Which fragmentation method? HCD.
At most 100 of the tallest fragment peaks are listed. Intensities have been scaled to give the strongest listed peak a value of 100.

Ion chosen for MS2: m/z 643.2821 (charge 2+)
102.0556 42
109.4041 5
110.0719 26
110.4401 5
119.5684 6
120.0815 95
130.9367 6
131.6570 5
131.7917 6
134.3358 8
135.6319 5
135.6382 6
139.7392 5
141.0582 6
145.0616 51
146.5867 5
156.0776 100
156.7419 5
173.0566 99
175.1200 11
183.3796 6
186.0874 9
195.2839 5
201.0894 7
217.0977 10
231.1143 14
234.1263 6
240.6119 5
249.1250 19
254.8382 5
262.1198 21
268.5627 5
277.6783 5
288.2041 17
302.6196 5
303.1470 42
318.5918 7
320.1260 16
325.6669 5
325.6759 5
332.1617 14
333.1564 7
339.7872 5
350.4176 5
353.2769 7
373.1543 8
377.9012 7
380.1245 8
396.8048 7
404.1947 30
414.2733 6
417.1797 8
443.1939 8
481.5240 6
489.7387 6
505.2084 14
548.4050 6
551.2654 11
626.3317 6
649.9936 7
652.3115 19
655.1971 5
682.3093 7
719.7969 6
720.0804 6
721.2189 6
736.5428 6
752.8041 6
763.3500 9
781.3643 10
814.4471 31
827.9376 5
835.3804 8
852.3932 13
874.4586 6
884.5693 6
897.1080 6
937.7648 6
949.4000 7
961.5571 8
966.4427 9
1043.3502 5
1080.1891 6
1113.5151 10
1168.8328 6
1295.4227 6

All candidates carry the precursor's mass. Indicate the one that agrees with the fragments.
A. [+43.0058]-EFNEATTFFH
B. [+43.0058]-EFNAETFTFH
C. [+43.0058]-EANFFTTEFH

The answer is [+43.0058]-EFNAETFTFH, option B. Ion types: b and y; matched: 9 for A, 12 for B and 6 for C.

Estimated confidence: very high, 99%
Peaks accounted for: 102.0556 imm. E, 110.0719 imm. H, 120.0815 imm. F, 145.0616 a1, 156.0776 y1, 173.0566 b1, 186.0874 internal-NA, 201.0894 internal-AE, 231.1143 internal-TF-H2O, 234.1263 internal-FN-CO, 249.1250 internal-TF, 262.1198 internal-FN, 303.1470 y2, 320.1260 b2, 333.1564 internal-FNA, 404.1947 y3, 505.2084 b4, 551.2654 y4, 652.3115 y5, 763.3500 y6-H2O, 781.3643 y6, 852.3932 y7, 966.4427 y8, 1113.5151 y9